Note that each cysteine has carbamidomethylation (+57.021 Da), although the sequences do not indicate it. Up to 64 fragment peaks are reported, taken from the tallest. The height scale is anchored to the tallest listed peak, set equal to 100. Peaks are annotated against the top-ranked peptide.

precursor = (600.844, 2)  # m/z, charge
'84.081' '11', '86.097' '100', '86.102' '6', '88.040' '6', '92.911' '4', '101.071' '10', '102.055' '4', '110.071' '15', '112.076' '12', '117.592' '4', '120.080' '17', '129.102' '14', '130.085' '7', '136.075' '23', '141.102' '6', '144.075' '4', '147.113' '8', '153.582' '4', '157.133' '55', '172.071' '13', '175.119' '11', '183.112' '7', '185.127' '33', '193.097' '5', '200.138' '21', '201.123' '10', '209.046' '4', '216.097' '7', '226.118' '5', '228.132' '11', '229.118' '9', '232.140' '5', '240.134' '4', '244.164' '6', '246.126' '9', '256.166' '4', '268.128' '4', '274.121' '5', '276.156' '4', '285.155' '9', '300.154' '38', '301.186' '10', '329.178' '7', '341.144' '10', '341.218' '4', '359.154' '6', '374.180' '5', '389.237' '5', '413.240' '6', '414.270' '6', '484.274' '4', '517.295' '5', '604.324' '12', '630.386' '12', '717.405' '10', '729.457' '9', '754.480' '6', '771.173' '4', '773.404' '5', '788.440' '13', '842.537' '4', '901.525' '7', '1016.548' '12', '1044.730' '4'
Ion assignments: 147.113 [y(1) +K] | 276.156 [y(2) +E] | 389.237 [y(3) +I] | 517.295 [y(4) +Q] | 604.324 [y(5) +S] | 717.405 [y(6) +L] | 788.440 [y(7) +A] | 901.525 [y(8) +L] | 1016.548 [y(9) +D] | 185.127 [b(2) +AL] | 300.154 [b(3) +D] | 413.240 [b(4) +L] | 484.274 [b(5) +A] | 129.102 [y(1)-H2O] | 130.085 [y(1)-NH3] | 157.133 [a(2)] | 183.112 [int. LS-H2O] | 201.123 [int. LS] | 216.097 [int. SQ] | 229.118 [int. LD] | 329.178 [int. LSQ] | 84.081 [imm. K-NH3] | 86.097 [imm. L/I] | 88.040 [imm. D] | 101.071 [imm. Q] | 102.055 [imm. E]
Proposed sequence: ALDLALSQIEK
How sure: secure
Molecular formula: C53H93N13O18 | Theoretical neutral mass: 1199.6762 Da | Share of listed intensity explained: 58% | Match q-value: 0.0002 | Taxon: Nitrospira moscoviensis | Order not fixed by the main ion series: A1-L2
Probable co-eluting peptide: NGLYGALVIGPK (2+, m/z 601.35): 172.071 [b(2)] | 244.164 [y(2)] | 285.155 [b(3)] | 301.186 [y(3)] | 414.270 [y(4)] | 754.480 [y(8)]

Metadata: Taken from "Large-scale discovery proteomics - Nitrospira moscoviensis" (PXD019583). This sample is of Nitrospira moscoviensis origin. Experimental condition: run type: fraction series; strain: M-1; genome: NZ_CP011801.1; material: cells; medium: NOB mineral salts medium with nitrite; setting: membrane bioreactor, steady state; extract: soluble protein fraction, high pH reversed-phase fractionated; fraction: high pH fraction 5. Protease for the digest: trypsin. The instrument in this experiment was Q Exactive.